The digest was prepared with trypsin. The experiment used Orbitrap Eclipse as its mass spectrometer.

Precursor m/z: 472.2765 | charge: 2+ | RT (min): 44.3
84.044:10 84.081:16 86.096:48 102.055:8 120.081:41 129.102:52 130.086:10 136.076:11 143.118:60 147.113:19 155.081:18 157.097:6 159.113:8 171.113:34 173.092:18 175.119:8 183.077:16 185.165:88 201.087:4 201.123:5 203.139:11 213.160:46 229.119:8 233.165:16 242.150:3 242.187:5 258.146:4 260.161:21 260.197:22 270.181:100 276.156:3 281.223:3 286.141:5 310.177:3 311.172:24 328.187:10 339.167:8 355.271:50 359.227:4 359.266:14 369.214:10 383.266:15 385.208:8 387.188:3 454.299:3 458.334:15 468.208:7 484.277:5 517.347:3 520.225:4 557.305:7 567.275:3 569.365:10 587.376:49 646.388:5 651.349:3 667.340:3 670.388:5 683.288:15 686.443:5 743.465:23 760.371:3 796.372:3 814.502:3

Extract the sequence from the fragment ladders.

Precursor record: m/z 472.2765 | charge 2+ | neutral mass 942.538 Da.

Reading the y ions from the C-terminus, with water plus a proton (19.018) as the start:
y1 147.113: +128.095 = K
y2 260.197: +113.084 = L/I
y3 359.266: +99.069 = V
y4 458.334: +99.068 = V
y5 587.376: +129.042 = E
y6 686.443: +99.067 = V
y7 743.465: +57.022 = G
y8 814.502: +71.037 = A
Remaining mass between the last y ion and MH+: 129.04 = E

So the match is EAGVEVVLK, and its mass works out to 942.539 Da. Telling L from I takes more than these masses.

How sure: 0.99
Explained peaks:
ion	m/z
y1	147.113
y2	260.197
y3	359.266
y4	458.334
y5	587.376
y6	686.443
y7	743.465
y8	814.502
b2	201.087
y1-H2O	129.102
y1-NH3	130.086
y2-H2O	242.187
y5-H2O	569.365
b2-H2O	183.077
b4-H2O	339.167
b5-H2O	468.208
b6-H2O	567.275
a1	102.055
a2	173.092
internal GVE	286.141
internal VEV-H2O	310.177
internal VEV	328.187
internal GVEV	385.208
Imm-E-H2O	84.044
Imm-K-NH3	84.081
Imm-L/I	86.096